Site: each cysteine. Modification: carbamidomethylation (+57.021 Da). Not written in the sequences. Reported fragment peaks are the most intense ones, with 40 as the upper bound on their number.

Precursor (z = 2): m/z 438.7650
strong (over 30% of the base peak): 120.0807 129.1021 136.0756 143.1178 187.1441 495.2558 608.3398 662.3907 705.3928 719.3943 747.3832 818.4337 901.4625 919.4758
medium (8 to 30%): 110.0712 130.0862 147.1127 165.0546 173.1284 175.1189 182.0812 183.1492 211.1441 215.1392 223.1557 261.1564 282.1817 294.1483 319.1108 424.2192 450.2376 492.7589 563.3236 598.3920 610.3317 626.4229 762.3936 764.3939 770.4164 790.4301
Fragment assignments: y1 at 147.11 | y2 at 294.15 | y4 at 450.24 | y5 at 563.32 | y6 at 662.39 | b2 at 215.14 | y1-18 at 129.10 | y1-17 at 130.09 | y6-64 at 598.39 | a2 at 187.14
Candidate: TIVLGVM[Oxidation]K (0.99)
Mods: oxidation on M7 | Calculated mass: 875.5150 Da | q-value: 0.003 | Stretches of unproven order: T1-I2, G5-V6

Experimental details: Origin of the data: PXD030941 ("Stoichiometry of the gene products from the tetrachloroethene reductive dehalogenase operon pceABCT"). The proteins were cleaved with trypsin. The experiment used Orbitrap Exploris 480 as its mass spectrometer.